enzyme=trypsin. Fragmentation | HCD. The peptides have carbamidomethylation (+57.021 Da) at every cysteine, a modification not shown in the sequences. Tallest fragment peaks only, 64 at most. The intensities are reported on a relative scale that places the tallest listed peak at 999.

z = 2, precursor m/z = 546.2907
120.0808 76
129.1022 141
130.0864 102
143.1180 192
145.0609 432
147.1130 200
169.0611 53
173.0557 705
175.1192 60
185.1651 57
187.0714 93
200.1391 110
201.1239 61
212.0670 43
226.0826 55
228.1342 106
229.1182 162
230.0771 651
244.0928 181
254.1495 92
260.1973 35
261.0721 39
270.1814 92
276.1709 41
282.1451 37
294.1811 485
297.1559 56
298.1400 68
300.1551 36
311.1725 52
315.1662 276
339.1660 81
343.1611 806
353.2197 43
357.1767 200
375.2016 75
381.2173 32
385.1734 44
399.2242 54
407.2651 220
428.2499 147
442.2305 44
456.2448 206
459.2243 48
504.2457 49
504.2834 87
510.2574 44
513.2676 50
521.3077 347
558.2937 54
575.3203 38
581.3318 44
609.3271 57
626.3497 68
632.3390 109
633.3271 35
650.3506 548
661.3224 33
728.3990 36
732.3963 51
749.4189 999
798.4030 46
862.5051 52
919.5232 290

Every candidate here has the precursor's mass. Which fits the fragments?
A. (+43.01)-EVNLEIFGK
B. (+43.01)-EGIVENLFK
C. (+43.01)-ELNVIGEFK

B, that is, (+43.01)-EGIVENLFK.

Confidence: 99%
Fragment assignments: 749.4189 y6+; 343.1611 b3+; 173.0557 b1+; 230.0771 b2+; 650.3506 y5+; 294.1811 y2+; 145.0609 a1+; 521.3077 y4+; 919.5232 y8+; 315.1662 a3+; 407.2651 y3+; 456.2448 int(IVEN); 147.1130 y1+; 357.1767 int(ENL); 244.0928 int(EN); 229.1182 int(VE); 129.1022 y1-H2O+; 200.1391 int(NL-CO); 632.3390 y5-H2O+; 228.1342 int(NL); 130.0864 y1-NH3+; 270.1814 int(GIV); 504.2834 y4-NH3+; 339.1660 int(ENL-H2O); 120.0808 immonium F; 375.2016 int(NLF); 201.1239 int(VE-CO); 226.0826 int(EN-H2O); 399.2242 int(GIVE); 862.5051 y7+; 732.3963 y6-NH3+; 504.2457 int(ENLF); 798.4030 b7+; 442.2305 b4+; 212.0670 b2-H2O+; 276.1709 y2-H2O+; 633.3271 y5-NH3+